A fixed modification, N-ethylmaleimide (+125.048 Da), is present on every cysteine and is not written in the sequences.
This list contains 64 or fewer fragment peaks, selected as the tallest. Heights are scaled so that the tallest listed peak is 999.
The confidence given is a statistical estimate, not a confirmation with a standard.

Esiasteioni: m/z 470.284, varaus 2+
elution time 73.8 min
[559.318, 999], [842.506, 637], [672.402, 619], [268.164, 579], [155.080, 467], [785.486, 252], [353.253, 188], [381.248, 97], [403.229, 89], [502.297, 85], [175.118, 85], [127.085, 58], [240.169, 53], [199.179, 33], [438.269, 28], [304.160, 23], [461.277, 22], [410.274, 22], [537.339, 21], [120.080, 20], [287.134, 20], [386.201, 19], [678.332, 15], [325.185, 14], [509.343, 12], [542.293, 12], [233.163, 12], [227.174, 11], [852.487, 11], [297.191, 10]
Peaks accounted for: 127.085 -> a2, 155.080 -> b2, 175.118 -> y1, 199.179 -> int(LI-28), 227.174 -> int(LI), 240.169 -> a3, 268.164 -> b3, 287.134 -> y2-17, 304.160 -> y2, 353.253 -> a4, 381.248 -> b4, 386.201 -> y3-17, 403.229 -> y3, 410.274 -> a5, 438.269 -> b5, 461.277 -> parent-18^2, 502.297 -> y4, 509.343 -> a6, 537.339 -> b6, 542.293 -> y5-17, 559.318 -> y5, 672.402 -> y6, 785.486 -> y7, 842.506 -> y8
Call: PGLIGVVER (prob. 99%)
Formula: C42H74N12O12
Matched intensity: 98%
Bond coverage: 8 of 8
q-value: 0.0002
Precursor neutral mass: 938.553 Da
Cleavage: one end was not made by the enzyme

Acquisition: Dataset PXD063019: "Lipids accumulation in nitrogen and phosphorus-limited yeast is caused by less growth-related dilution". The study covers Yarrowia lipolytica and Rhodotorula toruloides. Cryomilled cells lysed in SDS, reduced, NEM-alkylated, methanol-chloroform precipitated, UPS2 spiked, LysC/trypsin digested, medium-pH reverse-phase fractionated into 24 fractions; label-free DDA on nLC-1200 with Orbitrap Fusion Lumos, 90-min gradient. Experimental condition: strain: IFO0880; material: cells; method: label-free data-dependent acquisition, Orbitrap Fusion Lumos. The digest was prepared with trypsin. Fragmentation used: HCD.